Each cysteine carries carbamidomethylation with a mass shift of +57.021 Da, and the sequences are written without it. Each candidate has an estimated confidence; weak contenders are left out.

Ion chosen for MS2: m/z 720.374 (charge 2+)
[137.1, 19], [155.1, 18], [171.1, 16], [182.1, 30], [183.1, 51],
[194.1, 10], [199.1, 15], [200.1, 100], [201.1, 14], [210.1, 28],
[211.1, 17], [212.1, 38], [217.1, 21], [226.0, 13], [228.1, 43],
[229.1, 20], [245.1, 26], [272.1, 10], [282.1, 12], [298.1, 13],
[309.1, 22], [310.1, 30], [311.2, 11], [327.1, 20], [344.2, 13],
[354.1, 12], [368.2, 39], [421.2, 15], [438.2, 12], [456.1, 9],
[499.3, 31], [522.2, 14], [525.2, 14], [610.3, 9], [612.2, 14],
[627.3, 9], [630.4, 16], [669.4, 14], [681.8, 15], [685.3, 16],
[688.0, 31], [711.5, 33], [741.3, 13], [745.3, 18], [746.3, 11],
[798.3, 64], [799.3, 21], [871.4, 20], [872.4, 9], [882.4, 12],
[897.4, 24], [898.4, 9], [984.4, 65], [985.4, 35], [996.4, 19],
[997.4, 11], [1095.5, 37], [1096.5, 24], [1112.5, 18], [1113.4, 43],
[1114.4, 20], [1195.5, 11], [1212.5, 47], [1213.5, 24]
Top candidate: QVVESVGNQMGVGK[Label:13C(6)15N(2)]
Match probability: 99%
Modified residues: a heavy SILAC label on K14 | Elemental formula: C53[13C]6H102N16[15N]2O21S | Monoisotopic mass: 1438.7330 Da | Source protein: Serine/threonine-protein kinase RIO2 (RIOK2, Q9BVS4) | Organism: Homo sapiens | Neutral mass: 1438.733 Da | Order not fixed by the main ion series: Q1-V2
Peaks accounted for:
  200.1 a2+
  984.4 y10+
  798.3 y8+
  1212.5 y12+
  228.1 b2+
  1113.4 y11+
  368.2 y4+
  212.1 y2+
  985.4 y10+ 13C
  711.5 precursor-H2O++
  499.3 y5+
  310.1 b3-NH3+
  210.1 b2-H2O+
  1213.5 y12+ 13C
  897.4 y9+
  309.1 b3-H2O+
  799.3 y8+ 13C
  327.1 b3+
  1114.4 y11+ 13C
  137.1 y1-H2O+
  155.1 y1+
  1112.5 b11-NH3+
  525.2 b5-H2O+
  741.3 y7+
  438.2 b4-H2O+
  1195.5 y12-NH3+
  311.2 y3+
  194.1 y2-H2O+
  456.1 b4+
  898.4 y9+ 13C
  627.3 y6+
  610.3 y6-NH3+

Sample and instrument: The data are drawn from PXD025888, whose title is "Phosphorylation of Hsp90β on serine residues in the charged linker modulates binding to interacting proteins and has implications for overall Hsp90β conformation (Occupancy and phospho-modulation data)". Sampled organism(s): Homo sapiens. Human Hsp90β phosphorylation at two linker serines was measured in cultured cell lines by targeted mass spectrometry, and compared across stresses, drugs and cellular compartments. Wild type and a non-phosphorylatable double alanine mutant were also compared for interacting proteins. Spectra were acquired on Orbitrap Fusion. The fragment scans are low resolution (about ±0.5 m/z).